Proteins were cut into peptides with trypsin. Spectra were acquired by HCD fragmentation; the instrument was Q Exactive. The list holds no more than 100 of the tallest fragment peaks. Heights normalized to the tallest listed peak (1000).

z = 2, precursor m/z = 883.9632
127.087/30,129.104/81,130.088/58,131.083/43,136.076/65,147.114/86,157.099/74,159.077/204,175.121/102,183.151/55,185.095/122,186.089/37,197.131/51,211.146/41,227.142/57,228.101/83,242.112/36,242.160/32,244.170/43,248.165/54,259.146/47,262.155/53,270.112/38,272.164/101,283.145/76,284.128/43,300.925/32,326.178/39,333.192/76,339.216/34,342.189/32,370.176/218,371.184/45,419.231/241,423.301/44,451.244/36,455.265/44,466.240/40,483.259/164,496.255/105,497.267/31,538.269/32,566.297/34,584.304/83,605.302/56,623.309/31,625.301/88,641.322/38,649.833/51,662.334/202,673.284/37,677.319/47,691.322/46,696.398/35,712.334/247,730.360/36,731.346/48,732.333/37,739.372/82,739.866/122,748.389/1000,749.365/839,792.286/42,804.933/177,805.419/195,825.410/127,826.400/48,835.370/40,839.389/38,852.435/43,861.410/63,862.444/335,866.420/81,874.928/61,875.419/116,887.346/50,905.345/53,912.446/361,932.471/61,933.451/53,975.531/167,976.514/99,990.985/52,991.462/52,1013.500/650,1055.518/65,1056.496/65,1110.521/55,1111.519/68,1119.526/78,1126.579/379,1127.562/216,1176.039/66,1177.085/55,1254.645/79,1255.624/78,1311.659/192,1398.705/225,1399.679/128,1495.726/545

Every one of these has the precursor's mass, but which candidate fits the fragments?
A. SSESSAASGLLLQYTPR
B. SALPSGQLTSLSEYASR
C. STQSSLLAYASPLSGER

Result: B, SALPSGQLTSLSEYASR.

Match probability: 0.99
Annotated peaks: a_2 = 131.083 | imm. Y = 136.076 | b_2 = 159.077 | y_1 = 175.121 | a_3 = 244.170 | y_2 = 262.155 | b_3 = 272.164 | y_3 = 333.192 | internal PSGQ = 370.176 | internal PSGQL = 483.259 | y_4 = 496.255 | b_7-H2O = 623.309 | y_5 = 625.301 | b_7 = 641.322 | y_6 = 712.334 | y_14-H2O++ = 739.372 | y_14-NH3++ = 739.866 | y_14++ = 748.389 | y_15++ = 804.933 | y_7 = 825.410 | y_8 = 912.446 | y_9 = 1013.500 | y_10 = 1126.579 | y_11 = 1254.645 | y_12 = 1311.659 | y_13 = 1398.705 | y_14 = 1495.726